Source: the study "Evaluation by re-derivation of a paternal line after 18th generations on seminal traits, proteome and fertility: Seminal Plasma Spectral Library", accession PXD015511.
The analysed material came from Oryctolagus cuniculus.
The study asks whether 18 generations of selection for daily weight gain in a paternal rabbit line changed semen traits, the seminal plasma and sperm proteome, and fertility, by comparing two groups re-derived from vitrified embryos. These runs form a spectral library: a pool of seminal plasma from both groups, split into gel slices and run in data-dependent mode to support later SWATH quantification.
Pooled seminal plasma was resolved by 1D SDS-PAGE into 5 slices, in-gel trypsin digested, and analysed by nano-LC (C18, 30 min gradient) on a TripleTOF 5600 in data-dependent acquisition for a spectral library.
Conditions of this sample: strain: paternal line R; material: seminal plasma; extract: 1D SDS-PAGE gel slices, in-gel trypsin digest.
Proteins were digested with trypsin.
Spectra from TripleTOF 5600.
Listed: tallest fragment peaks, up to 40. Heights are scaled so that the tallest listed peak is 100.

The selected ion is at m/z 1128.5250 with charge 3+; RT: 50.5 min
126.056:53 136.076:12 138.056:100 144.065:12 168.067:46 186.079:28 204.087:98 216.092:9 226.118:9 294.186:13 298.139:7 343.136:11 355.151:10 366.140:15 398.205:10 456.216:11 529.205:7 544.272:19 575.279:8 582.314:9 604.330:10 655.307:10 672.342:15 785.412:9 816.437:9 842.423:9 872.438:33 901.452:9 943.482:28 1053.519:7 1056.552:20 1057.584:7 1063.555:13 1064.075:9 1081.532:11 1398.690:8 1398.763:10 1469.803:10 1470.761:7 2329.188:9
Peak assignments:
138.056  ox HexNAc fragment
204.087  ox HexNAc
168.067  ox HexNAc-2H2O
872.438  y7
943.482  y8
186.079  ox HexNAc-H2O
1056.552  y9
544.272  y4
672.342  y5
366.140  ox HexHexNAc
294.186  y2
1063.555  Y0^2
144.065  ox HexNAc fragment
136.076  imm Y
655.307  y5-NH3
785.412  y6
842.423  b8
2329.188  Y1
1053.519  b10-NH3
First choice: LKN(+1257.45)ETAANEVLASIQSYFK
Probability correct: 90%
Modified residues: an N-glycan of composition HexNAc3Hex4 on N3
Formula: C143H231N27O66
Error: -0.5 ppm
Matched intensity: 68%
Cleavages seen: 8 of 18
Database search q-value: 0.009
Taxon: Oryctolagus cuniculus
Neutral mass: 3382.553 Da
Residues whose order the peaks leave open: L1-N8, E9-V10, S16-Y17, F18-K19